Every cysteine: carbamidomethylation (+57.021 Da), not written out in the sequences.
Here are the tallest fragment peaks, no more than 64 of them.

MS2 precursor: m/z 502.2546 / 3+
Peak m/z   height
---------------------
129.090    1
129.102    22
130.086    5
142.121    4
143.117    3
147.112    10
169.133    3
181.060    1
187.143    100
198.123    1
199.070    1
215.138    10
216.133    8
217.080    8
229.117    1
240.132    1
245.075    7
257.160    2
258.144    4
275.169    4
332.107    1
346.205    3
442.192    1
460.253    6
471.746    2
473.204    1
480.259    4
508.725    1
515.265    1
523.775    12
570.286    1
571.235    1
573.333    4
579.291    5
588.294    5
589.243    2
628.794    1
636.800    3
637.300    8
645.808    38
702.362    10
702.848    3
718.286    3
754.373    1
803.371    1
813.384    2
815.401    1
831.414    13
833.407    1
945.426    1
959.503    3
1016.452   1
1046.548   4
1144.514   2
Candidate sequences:
- TIDESKEEINAQK (confident, 99%)
Error: +0.2 ppm
Matched intensity: 89%
Cleavages seen: 12 of 12
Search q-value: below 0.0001
From protein: Structural maintenance of chromosomes protein 1 (him-1, O01789)
Residues: 246-258
Species: Caenorhabditis elegans
Residues the ladder does not order: none
Annotation: y1 at 147.112; y2 at 275.169; y3 at 346.205; y4 at 460.253; y5 at 573.333; y7 at 831.414; y8 at 959.503; y8++ at 480.259; y9 at 1046.548; y9++ at 523.775; y10++ at 588.294; y11++ at 645.808; y12++ at 702.362; b2 at 215.138; b7 at 803.371; y1-H2O at 129.102; y1-NH3 at 130.086; y2-H2O at 257.160; y2-NH3 at 258.144; y8-NH3++ at 471.746; y9-NH3++ at 515.265; y10-H2O++ at 579.291; y11-H2O++ at 636.800; y11-NH3++ at 637.300; a2 at 187.143; int SK-H2O at 198.123; int ES-H2O at 199.070; int SK at 216.133; int ES at 217.080; int ID at 229.117; int DE at 245.075; int DES at 332.107

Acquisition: The specimen is from Caenorhabditis elegans. Sample conditions: material: embryos; treatment: heat stress (26 °C); extract: GFP-Trap immunoprecipitation. Enzyme used for proteolysis: trypsin. Fragmentation: HCD; instrument: Orbitrap Exploris 480.